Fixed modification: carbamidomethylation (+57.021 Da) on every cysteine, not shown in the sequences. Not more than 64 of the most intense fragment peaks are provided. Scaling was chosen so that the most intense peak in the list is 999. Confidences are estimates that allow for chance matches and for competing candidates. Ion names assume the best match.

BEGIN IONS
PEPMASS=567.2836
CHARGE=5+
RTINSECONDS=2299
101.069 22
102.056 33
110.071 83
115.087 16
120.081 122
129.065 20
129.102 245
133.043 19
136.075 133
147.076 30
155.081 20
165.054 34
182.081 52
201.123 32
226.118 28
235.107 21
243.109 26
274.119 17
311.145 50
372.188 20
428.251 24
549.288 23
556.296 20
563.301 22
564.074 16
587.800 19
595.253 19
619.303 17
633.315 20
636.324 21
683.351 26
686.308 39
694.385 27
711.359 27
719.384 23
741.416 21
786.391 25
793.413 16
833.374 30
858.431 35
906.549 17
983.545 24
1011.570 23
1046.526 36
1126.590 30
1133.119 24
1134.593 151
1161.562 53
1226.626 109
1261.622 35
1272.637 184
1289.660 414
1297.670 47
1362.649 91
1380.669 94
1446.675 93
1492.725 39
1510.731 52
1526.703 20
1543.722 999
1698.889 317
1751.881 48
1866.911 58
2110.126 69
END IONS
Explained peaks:
Q immonium 101.07
H immonium 110.07
F immonium 120.08
Y immonium 136.08
int PG 155.08
y1+ 182.08
b2-H2O+ 226.12
b10-H2O++ 636.32
y6+ 686.31
int PGQKYH 711.36
b13++ 786.39
y7+ 833.37
b8+ 1011.57
y10+ 1261.62
b10-NH3+ 1272.64
b10+ 1289.66
y12+ 1446.68
y13-NH3+ 1526.70
y13+ 1543.72
Best candidate: KDFLKNHKYDPGQKYHFGKFGDY
Probability: 90%
Formula: C134H186N34O35
Monoisotopic mass: 2831.3820 Da
Precursor error: -0.1 ppm
Intensity explained: 52%
Bond coverage: 7 of 22
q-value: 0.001
Organism: Mus musculus
Precursor neutral mass: 2831.382 Da

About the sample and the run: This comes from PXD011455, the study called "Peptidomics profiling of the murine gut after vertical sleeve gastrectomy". organism=Mus musculus. Conditions of this sample: extract: 80% acetonitrile supernatant, HLB solid phase extraction, reduced and alkylated peptides. Data were acquired on peptides that had not been treated with a protease. Acquisition instrument: Q Exactive.